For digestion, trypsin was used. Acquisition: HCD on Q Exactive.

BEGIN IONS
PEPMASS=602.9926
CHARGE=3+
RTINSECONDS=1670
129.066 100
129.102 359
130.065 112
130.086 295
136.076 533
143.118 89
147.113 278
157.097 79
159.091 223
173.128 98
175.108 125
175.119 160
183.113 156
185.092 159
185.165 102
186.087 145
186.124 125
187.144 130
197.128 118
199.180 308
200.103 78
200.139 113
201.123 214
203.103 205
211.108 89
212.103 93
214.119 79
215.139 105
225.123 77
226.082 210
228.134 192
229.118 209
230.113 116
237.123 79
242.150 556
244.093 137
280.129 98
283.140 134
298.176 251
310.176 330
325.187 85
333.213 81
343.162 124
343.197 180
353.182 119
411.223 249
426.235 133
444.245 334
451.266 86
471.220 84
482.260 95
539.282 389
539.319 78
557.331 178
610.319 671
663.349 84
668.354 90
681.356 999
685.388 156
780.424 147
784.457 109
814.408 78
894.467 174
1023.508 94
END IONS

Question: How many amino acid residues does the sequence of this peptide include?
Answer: It contains 17 residues.

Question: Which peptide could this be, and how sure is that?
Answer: {"TTLQIQVENVAAGATYK": "99%"}

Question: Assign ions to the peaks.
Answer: 147.11 is y1, 310.18 is y2, 411.22 is y3, 482.26 is y4, 539.28 is y5, 610.32 is y6, 681.36 is y7, 780.42 is y8, 894.47 is y9, 1023.51 is y10, 203.10 is b2, 444.25 is b4, 557.33 is b5, 685.39 is b6, 784.46 is b7, 129.10 is y1-H2O, 130.09 is y1-NH3, 663.35 is y7-H2O, 185.09 is b2-H2O, 298.18 is b3-H2O, 426.24 is b4-H2O, 539.32 is b5-H2O, 668.35 is b6-NH3, 175.11 is a2, 129.07 is internal AG, 186.12 is internal NV-CO, 187.14 is internal TL-CO, 197.13 is internal TL-H2O, 200.10 is internal AAG, 200.14 is internal QV-CO, 201.12 is internal VE-CO, 211.11 is internal VE-H2O, 212.10 is internal GAT-H2O, 214.12 is internal NV, 215.14 is internal TL, 226.08 is internal EN-H2O, 228.13 is internal QV, 229.12 is internal VE, 230.11 is internal GAT, 242.15 is internal LQ, 244.09 is internal EN, 325.19 is internal TLQ-H2O, 343.16 is internal VEN, 343.20 is internal TLQ, 471.22 is internal QVEN, 136.08 is immonium Y

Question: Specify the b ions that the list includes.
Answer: b2, b4, b5, b6 and b7.

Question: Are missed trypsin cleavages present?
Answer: The peptide contains none.

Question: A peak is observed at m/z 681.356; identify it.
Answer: It is y7 at m/z 681.356: the last 7 residues (AAGATYK), charge 1+.